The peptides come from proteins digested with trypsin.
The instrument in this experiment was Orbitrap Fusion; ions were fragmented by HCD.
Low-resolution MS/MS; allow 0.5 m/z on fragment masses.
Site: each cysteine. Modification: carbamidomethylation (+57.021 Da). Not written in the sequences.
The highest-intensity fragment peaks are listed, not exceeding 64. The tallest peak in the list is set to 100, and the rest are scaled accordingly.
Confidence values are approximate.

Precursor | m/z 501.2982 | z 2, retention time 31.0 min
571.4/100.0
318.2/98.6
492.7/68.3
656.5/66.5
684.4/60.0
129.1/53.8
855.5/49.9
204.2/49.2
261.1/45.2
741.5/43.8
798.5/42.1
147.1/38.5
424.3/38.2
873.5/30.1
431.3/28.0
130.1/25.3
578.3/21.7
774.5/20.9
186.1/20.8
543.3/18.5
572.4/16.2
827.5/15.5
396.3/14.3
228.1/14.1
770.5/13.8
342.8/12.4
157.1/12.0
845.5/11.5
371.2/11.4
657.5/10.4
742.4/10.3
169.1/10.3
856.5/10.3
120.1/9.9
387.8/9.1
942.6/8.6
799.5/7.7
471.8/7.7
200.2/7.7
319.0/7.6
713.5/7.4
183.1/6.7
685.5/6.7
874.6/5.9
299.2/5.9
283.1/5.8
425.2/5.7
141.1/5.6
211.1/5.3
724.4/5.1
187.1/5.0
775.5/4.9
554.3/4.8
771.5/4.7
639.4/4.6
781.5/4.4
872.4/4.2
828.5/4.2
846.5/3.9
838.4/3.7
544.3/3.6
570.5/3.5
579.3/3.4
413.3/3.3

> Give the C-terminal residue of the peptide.
Lysine (K).

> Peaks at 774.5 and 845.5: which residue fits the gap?
The distance between the peaks is 71.0, which fits the residue mass of alanine (A), 71.0.

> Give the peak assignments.
147.1: y1
204.2: y2
261.1: y3
318.2: y4
431.3: y5
578.3: y6
774.5: y8
387.8: y8 2+
845.5: y9
228.1: b2
424.3: b4
571.4: b5
684.4: b6
342.8: b6 2+
741.5: b7
371.2: b7 2+
798.5: b8
855.5: b9
186.1: y2-H2O
413.3: y5-H2O
211.1: b2-NH3
554.3: b5-NH3
724.4: b7-NH3
781.5: b8-NH3
838.4: b9-NH3
200.2: a2
396.3: a4
713.5: a7
770.5: a8
129.1: a1 or y1-H2O
827.5: a9 or y9-H2O
492.7: precursor-H2O 2+
120.1: imm F
425.2: b4 M+1
572.4: b5 M+1
579.3: y6 M+1
685.5: b6 M+1
742.4: b7 M+1
775.5: y8 M+1
799.5: b8 M+1
846.5: y9 M+1
856.5: b9 M+1

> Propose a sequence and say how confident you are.
1) RAPVFIGGGK - high, 99%

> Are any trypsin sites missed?
Number missed: 1, directly after R1.